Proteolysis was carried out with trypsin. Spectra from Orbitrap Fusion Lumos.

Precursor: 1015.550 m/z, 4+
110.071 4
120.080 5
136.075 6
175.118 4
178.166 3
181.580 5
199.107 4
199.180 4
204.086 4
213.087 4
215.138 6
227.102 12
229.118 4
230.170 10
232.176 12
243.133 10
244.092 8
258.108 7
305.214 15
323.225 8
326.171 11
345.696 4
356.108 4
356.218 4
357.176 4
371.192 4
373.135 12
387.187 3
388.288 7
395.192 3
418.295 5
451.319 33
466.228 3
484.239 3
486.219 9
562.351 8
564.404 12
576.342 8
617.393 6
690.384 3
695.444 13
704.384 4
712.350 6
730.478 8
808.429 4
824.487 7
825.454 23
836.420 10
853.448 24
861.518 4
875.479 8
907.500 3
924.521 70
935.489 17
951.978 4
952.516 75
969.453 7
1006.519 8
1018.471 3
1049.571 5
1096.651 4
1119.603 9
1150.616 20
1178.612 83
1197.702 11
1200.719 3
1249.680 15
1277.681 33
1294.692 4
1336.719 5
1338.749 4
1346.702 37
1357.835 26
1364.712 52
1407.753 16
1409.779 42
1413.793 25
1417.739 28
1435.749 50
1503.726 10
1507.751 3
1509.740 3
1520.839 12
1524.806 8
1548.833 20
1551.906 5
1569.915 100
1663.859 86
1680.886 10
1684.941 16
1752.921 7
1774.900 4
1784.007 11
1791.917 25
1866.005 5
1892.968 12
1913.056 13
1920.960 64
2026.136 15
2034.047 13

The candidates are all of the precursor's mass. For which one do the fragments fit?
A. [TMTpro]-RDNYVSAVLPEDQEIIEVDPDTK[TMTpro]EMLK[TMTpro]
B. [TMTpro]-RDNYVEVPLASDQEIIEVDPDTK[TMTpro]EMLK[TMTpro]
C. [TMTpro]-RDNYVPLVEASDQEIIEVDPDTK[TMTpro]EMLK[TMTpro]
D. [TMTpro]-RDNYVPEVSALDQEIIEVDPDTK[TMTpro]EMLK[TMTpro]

[TMTpro]-RDNYVPEVSALDQEIIEVDPDTK[TMTpro]EMLK[TMTpro], option D.

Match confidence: 99%
Interpreted peaks:
m/z 136.075: immonium Y
m/z 199.107: internal PE-CO
m/z 213.087: internal DP
m/z 215.138: internal EI-CO
m/z 227.102: internal PE
m/z 229.118: internal EV
m/z 243.133: internal EI
m/z 244.092: internal DQ
m/z 258.108: internal QE
m/z 305.214: tag ion
m/z 326.171: internal VPE
m/z 345.696: b(3) 2+
m/z 356.218: internal EII
m/z 357.176: internal LDQ
m/z 371.192: internal QEI
m/z 373.135: internal DQE
m/z 387.187: internal EVSA
m/z 451.319: y(1)
m/z 484.239: internal PEVSA
m/z 486.219: internal LDQE
m/z 562.351: internal K[TMTpro]E
m/z 564.404: y(2)
m/z 576.342: b(2)
m/z 690.384: b(3)
m/z 695.444: y(3)
m/z 824.487: y(4)
m/z 825.454: a(4)
m/z 836.420: b(4)-NH3
m/z 853.448: b(4)
m/z 875.479: y(17) 3+
m/z 924.521: a(5)
m/z 935.489: b(5)-NH3
m/z 951.978: b(14)-H2O 2+
m/z 952.516: b(5)
m/z 1006.519: internal PDTK[TMTpro]EM
m/z 1049.571: b(6)
m/z 1150.616: a(7)
m/z 1178.612: b(7)
m/z 1249.680: a(8)
m/z 1277.681: b(8)
m/z 1336.719: a(9)
m/z 1346.702: b(9)-H2O
m/z 1357.835: y(6)
m/z 1364.712: b(9)
m/z 1407.753: a(10)
m/z 1417.739: b(10)-H2O
m/z 1435.749: b(10)
m/z 1520.839: a(11)
m/z 1548.833: b(11)
m/z 1551.906: y(8)-H2O
m/z 1569.915: y(8)
m/z 1663.859: b(12)
m/z 1684.941: y(9)
m/z 1774.900: b(13)-NH3
m/z 1784.007: y(10)
m/z 1791.917: b(13)
m/z 1892.968: a(14)
m/z 1913.056: y(11)
m/z 1920.960: b(14)
m/z 2026.136: y(12)
m/z 2034.047: b(15)